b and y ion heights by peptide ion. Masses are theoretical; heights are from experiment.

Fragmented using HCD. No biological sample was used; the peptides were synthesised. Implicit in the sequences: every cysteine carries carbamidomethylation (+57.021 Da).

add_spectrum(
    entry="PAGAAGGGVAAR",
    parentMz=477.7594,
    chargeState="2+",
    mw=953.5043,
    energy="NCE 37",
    peaks={169.097: (41, "b2"), 175.119: (35, "y1"), 226.119: (52, "b3"), 246.156: (3, "y2"), 297.156: (21, "b4"), 317.193: (4, "y3"), 368.193: (6, "b5"), 530.305: (13, "y6"), 587.326: (61, "y7"), 658.363: (61, "y8"), 729.400: (18, "y9"), 786.422: (100, "y10"), 857.459: (87, "y11")}
)

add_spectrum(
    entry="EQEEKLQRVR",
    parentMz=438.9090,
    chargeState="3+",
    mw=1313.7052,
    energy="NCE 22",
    peaks={175.119: (4, "y1"), 258.108: (9, "b2"), 279.677: (3, "y4^2"), 336.219: (9, "y5^2"), 387.151: (1, "b3"), 400.267: (17, "y6^2"), 464.788: (33, "y7^2"), 529.309: (100, "y8^2"), 570.804: (2, "b9^2"), 593.339: (8, "y9^2")}
)

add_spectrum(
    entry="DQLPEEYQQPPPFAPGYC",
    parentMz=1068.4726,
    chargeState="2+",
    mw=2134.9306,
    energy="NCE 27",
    peaks={179.048: (9, "y1"), 244.093: (10, "b2"), 342.112: (10, "y2"), 357.177: (4, "b3"), 399.133: (3, "y3"), 496.186: (100, "y4"), 567.223: (18, "y5"), 583.272: (1, "b5"), 712.315: (5, "b6"), 811.344: (4, "y7"), 875.378: (5, "b7"), 908.397: (14, "y8"), 1003.437: (7, "b8"), 1005.450: (84, "y9"), 1131.495: (28, "b9"), 1133.508: (2, "y10"), 1228.548: (4, "b10"), 1325.601: (1, "b11"), 1424.630: (1, "y12"), 1569.722: (2, "b13"), 1640.759: (13, "b14"), 1779.768: (1, "y15")}
)

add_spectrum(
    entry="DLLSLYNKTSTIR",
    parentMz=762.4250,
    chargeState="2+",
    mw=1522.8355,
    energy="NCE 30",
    peaks={175.119: (13, "y1"), 229.118: (71, "b2"), 288.203: (2, "y2"), 342.202: (30, "b3"), 389.251: (5, "y3"), 429.234: (28, "b4"), 476.283: (14, "y4"), 491.769: (11, "y8^2"), 542.318: (5, "b5"), 548.311: (16, "y9^2"), 577.330: (33, "y5"), 591.828: (58, "y10^2"), 648.370: (58, "y11^2"), 704.912: (20, "y12^2"), 705.425: (34, "y6"), 819.468: (59, "y7"), 982.532: (100, "y8"), 1048.567: (3, "b9"), 1095.616: (36, "y9"), 1182.648: (77, "y10"), 1295.732: (14, "y11")}
)

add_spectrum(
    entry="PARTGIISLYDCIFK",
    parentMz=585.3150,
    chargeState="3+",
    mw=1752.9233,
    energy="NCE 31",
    peaks={147.113: (9, "y1"), 242.137: (3, "b5^2"), 294.181: (16, "y2"), 298.679: (18, "b6^2"), 325.198: (3, "b3"), 355.221: (13, "b7^2"), 398.737: (21, "b8^2"), 407.265: (5, "y3"), 423.197: (6, "y6^2"), 455.279: (4, "b9^2"), 479.739: (3, "y7^2"), 483.267: (9, "b5"), 567.296: (16, "y4"), 594.325: (2, "b11^2"), 596.352: (100, "b6"), 682.323: (34, "y5"), 709.436: (29, "b7"), 796.468: (31, "b8"), 828.943: (4, "y14^2"), 845.386: (90, "y6"), 909.552: (13, "b9"), 958.470: (22, "y7"), 1045.502: (49, "y8"), 1072.615: (1, "b10"), 1158.586: (4, "y9"), 1187.642: (1, "b11")}
)

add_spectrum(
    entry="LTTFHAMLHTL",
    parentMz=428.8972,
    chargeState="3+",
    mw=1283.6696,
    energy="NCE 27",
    peaks={132.102: (33, "y1"), 215.139: (23, "b2"), 233.150: (31, "y2"), 370.208: (12, "y3"), 411.718: (34, "y7^2"), 483.293: (4, "y4"), 485.252: (22, "y8^2"), 526.771: (21, "b9^2"), 535.776: (35, "y9^2"), 577.295: (62, "b10^2"), 586.300: (100, "y10^2"), 614.333: (9, "y5"), 685.370: (18, "y6"), 802.392: (15, "b7"), 822.429: (19, "y7"), 969.497: (6, "y8")}
)

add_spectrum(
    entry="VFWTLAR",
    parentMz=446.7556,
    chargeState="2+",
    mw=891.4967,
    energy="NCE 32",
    peaks={175.119: (15, "y1"), 246.156: (5, "y2"), 247.144: (9, "b2"), 359.240: (8, "y3"), 460.288: (39, "y4"), 646.367: (100, "y5"), 793.436: (22, "y6")}
)

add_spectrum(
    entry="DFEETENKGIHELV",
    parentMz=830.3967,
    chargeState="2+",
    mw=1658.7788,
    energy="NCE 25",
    peaks={118.086: (2, "y1"), 231.170: (2, "y2"), 263.103: (12, "b2"), 360.213: (2, "y3"), 392.145: (11, "b3"), 497.272: (19, "y4"), 521.188: (7, "b4"), 570.306: (2, "y10^2"), 610.356: (1, "y5"), 622.235: (4, "b5"), 634.828: (6, "y11^2"), 650.794: (33, "b11^2"), 667.377: (7, "y6"), 699.349: (10, "y12^2"), 715.315: (100, "b12^2"), 751.278: (2, "b6"), 771.857: (69, "b13^2"), 772.883: (9, "y13^2"), 795.472: (4, "y7"), 909.515: (7, "y8"), 1038.558: (5, "y9"), 1050.438: (2, "b9"), 1139.605: (10, "y10"), 1163.521: (14, "b10"), 1268.648: (4, "y11"), 1300.580: (5, "b11"), 1397.691: (2, "y12")}
)

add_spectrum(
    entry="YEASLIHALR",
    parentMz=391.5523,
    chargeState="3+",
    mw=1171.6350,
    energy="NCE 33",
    peaks={175.119: (28, "y1"), 248.653: (44, "y4^2"), 288.203: (12, "y2"), 293.113: (10, "b2"), 305.195: (16, "y5^2"), 359.240: (40, "y3"), 361.737: (6, "y6^2"), 364.150: (1, "b3"), 405.253: (11, "y7^2"), 440.772: (6, "y8^2"), 496.299: (100, "y4"), 505.293: (1, "y9^2"), 609.383: (46, "y5"), 722.467: (13, "y6"), 809.499: (18, "y7"), 880.536: (2, "y8")}
)

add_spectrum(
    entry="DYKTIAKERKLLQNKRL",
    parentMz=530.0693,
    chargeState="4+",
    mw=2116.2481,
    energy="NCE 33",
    peaks={132.102: (29, "y1"), 265.674: (2, "y4^2"), 279.098: (4, "b2"), 288.203: (5, "y2"), 386.245: (2, "y6^2"), 390.259: (2, "y9^3"), 407.193: (2, "b3"), 416.298: (4, "y3"), 475.972: (3, "y11^3"), 487.293: (3, "b12^3"), 499.651: (18, "y12^3"), 506.835: (1, "y8^2"), 508.240: (4, "b4"), 537.346: (18, "y13^3"), 571.028: (100, "y14^3"), 584.885: (4, "y9^2"), 613.727: (61, "y15^3"), 617.351: (3, "b10^2"), 649.407: (7, "y10^2"), 658.399: (8, "y5"), 668.081: (2, "y16^3"), 713.454: (10, "y11^2"), 730.435: (2, "b12^2"), 748.973: (35, "y12^2"), 805.515: (10, "y13^2"), 856.039: (10, "y14^2")}
)

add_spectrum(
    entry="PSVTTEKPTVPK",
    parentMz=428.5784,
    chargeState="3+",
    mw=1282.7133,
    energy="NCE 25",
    peaks={147.113: (10, "y1"), 185.092: (19, "b2"), 244.166: (75, "y2"), 271.171: (37, "y5^2"), 284.160: (10, "b3"), 335.218: (7, "y6^2"), 343.234: (4, "y3"), 372.200: (2, "b7^2"), 385.208: (11, "b4"), 399.740: (1, "y7^2"), 420.727: (3, "b8^2"), 444.282: (5, "y4"), 450.263: (8, "y8^2"), 471.251: (3, "b9^2"), 486.256: (4, "b5"), 500.787: (36, "y9^2"), 520.785: (13, "b10^2"), 541.334: (69, "y5"), 550.322: (34, "y10^2"), 569.311: (2, "b11^2"), 593.838: (100, "y11^2"), 615.298: (18, "b6"), 669.429: (7, "y6"), 743.393: (7, "b7"), 798.472: (4, "y7"), 899.520: (5, "y8"), 941.494: (2, "b9"), 1000.567: (7, "y9"), 1040.562: (3, "b10")}
)

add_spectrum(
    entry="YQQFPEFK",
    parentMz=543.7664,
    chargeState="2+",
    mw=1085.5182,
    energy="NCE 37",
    peaks={147.113: (19, "y1"), 260.642: (3, "y4^2"), 292.129: (36, "b2"), 294.181: (91, "y2"), 420.188: (7, "b3"), 423.224: (9, "y3"), 520.277: (100, "y4"), 567.256: (1, "b4"), 667.345: (19, "y5"), 795.404: (5, "y6"), 923.462: (1, "y7")}
)

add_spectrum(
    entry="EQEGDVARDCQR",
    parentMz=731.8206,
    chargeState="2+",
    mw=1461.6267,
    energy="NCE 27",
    peaks={175.119: (9, "y1"), 258.108: (4, "b2"), 452.725: (100, "y7^2"), 463.208: (43, "y3"), 538.749: (44, "y9^2"), 559.199: (5, "b5"), 578.235: (6, "y4"), 603.270: (5, "y10^2"), 667.299: (48, "y11^2"), 885.406: (5, "b8"), 904.442: (8, "y7"), 1000.433: (39, "b9"), 1288.522: (9, "b11")}
)